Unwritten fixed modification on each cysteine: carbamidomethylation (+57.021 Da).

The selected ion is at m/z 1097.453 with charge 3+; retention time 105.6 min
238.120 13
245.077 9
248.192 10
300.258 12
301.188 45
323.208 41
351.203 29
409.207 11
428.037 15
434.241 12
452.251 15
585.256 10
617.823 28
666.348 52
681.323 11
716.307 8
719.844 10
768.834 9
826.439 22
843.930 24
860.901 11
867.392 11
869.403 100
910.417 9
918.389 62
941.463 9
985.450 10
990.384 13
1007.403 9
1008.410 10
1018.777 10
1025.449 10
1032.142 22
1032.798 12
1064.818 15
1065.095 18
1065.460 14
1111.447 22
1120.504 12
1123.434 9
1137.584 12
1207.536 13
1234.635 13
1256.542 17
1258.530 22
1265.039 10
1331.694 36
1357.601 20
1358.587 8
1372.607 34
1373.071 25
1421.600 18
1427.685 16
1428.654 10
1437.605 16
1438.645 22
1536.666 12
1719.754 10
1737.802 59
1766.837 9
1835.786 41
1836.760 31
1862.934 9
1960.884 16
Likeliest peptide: AS[+79.9663]PITNDGEDEFVPSDGLDKDEYTFS[+79.9663]PGK, 0.75 or AS[+79.9663]PITNDGEDEFVPSDGLDKDEYT[+79.9663]FSPGK, 0.20
Protein match: DNA topoisomerase 2-beta (TOP2B, Q02880)
Species: Homo sapiens
Assigned peaks for the leading candidate: b3-H3PO4 at 238.120; int ED at 245.077; y3 at 301.188; b4-H3PO4 at 351.203; b5-H3PO4 at 452.251; int PSDGLD at 585.256; b7-H3PO4 at 681.323; y6 at 716.307; y13-H3PO4++ at 719.844; y13++ at 768.834; b9-H3PO4 at 867.392; y16-H3PO4++ at 869.403; y8-H3PO4 at 910.417; y16++ at 918.389; y8-H2O at 990.384; y8 at 1008.410; y9-H3PO4 at 1025.449; b11-H3PO4 at 1111.447; y9 at 1123.434; y22-H3PO4++ at 1207.536; y22++ at 1256.542; b12-H3PO4 at 1258.530; y23-H3PO4++ at 1265.039; b13-H3PO4 at 1357.601; y25-H3PO4++ at 1372.607; y25++ at 1421.600; y13 at 1536.666; y16-H3PO4 at 1737.802; y16 at 1835.786

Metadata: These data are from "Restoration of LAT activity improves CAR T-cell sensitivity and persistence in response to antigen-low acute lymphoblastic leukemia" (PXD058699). Sample organism: Homo sapiens. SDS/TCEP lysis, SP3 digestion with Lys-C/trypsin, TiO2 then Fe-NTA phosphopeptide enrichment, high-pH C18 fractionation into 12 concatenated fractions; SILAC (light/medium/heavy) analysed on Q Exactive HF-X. The sample: strain: Jurkat (CD22BBz CAR clone) co-incubated with NALM6; material: cells; time: 15 min co-incubation; extract: phosphopeptides (TiO2 and Fe-NTA enrichment); fraction: high pH fraction 5. Digestion: trypsin. Setup: Q Exactive HF-X, HCD.